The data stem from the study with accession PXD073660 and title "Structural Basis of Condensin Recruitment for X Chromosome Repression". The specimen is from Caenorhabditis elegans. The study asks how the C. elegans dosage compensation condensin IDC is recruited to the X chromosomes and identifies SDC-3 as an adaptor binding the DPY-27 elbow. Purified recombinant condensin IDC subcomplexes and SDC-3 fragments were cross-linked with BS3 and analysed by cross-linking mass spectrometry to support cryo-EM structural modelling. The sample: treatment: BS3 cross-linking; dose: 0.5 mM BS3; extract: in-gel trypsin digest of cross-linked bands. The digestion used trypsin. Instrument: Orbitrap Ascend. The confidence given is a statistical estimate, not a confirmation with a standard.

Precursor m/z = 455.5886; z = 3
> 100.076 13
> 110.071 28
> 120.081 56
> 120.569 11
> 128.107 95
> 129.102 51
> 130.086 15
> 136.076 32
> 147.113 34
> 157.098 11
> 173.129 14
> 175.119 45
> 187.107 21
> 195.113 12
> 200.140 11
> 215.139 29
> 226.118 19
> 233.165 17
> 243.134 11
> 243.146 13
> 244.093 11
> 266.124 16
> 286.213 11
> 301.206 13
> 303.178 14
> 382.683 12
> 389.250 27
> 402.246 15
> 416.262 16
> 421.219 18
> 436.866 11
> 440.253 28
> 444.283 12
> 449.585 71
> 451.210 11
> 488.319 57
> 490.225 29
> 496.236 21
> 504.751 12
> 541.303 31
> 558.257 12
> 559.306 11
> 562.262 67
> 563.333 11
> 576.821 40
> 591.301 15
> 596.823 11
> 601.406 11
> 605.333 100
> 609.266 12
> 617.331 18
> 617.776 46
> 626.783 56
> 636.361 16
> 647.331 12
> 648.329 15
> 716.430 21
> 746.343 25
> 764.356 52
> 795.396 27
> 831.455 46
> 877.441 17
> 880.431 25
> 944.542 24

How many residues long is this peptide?
The peptide is 12 residues long.

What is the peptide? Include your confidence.
* [Acetyl]-IGAHIDDIVNKK (85%)

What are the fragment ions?
110.071	Imm-H
128.107	a1
129.102	y1-18
130.086	y1-17
147.113	y1
195.113	b2-18
243.146	int. NK
266.124	int. GAH
301.206	y5^2+
382.683	b7^2+
389.250	y3
421.219	b4
449.585	prec-18^3+
488.319	y4
541.303	y9^2+
576.821	y10^2+
596.823	y11-17^2+
601.406	y5
605.333	y11^2+
716.430	y6
746.343	b7-18
764.356	b7
831.455	y7
877.441	b8
944.542	y8

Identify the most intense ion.
The m/z 605.333 peak is y11^2+, meaning the last 11 residues (GAHIDDIVNKK), charge 2+.